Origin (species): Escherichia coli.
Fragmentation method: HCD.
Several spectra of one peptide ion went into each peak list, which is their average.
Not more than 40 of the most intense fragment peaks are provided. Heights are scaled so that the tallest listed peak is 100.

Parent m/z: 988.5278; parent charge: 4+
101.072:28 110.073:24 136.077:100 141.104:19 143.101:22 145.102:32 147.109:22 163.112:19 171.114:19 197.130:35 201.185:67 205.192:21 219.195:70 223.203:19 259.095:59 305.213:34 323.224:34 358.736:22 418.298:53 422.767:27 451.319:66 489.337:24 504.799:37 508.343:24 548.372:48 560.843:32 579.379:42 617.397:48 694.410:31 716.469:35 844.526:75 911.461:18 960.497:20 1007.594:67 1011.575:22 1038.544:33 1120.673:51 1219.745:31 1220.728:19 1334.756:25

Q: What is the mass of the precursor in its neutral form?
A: It is 3950.082 Da, since (m/z − 1.00728) × 4 gives that value.

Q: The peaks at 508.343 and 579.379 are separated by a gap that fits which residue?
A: The spacing comes out at 71.036. That corresponds to alanine (A), residue mass 71.037.

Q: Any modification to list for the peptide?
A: Reportable modification: yes; an iTRAQ 8-plex tag on the N-terminus, carbamidomethylation on C18 and an iTRAQ 8-plex tag on K32.

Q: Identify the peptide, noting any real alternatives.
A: (itraq8)-IAQVQYLVDGLEEIGVVC(cam)QQAGGHAAFVDAGK(itraq8)
ID confidence: high, 99%
Competing matches: none in contention

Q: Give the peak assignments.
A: 101.072 = imm Q; 110.073 = imm H; 136.077 = imm Y; 171.114 = internal GL; 259.095 = internal EE; 305.213 = whole tag; 418.298 = b1; 451.319 = y1; 489.337 = b2; 508.343 = y2; 579.379 = y3; 617.397 = b3; 694.410 = y4; 716.469 = b4; 844.526 = b5; 911.461 = y24^3; 960.497 = y16^2; 1007.594 = b6; 1011.575 = y7; 1038.544 = y18^2; 1120.673 = b7; 1219.745 = b8; 1334.756 = b9

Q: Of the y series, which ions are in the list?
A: y1, y2, y3, y4, y7, y16, y18 and y24.

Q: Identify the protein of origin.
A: Tryptophanase (tnaA, P0A853), residues 335 to 366.

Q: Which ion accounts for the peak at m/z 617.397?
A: Ion b3 is the peak at m/z 617.397: the first 3 residues (IAQ), charge 1+.

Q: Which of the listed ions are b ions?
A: b1, b2, b3, b4, b5, b6, b7, b8 and b9.